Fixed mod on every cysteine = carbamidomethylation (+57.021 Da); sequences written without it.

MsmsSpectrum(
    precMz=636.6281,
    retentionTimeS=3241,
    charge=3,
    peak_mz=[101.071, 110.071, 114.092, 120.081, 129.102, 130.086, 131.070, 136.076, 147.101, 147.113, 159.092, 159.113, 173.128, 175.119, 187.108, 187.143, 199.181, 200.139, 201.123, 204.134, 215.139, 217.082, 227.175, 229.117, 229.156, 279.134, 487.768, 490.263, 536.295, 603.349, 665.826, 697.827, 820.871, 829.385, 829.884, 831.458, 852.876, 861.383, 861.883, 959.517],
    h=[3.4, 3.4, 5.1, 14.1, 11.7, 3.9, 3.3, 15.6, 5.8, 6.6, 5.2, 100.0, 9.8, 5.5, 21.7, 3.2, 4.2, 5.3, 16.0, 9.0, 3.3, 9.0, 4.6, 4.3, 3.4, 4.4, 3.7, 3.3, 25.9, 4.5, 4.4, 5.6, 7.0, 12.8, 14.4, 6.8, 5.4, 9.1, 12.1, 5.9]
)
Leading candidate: unknown

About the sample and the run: The biological material was derived from Homo sapiens. enzyme=trypsin. MS/MS on Q Exactive HF, fragmentation by HCD.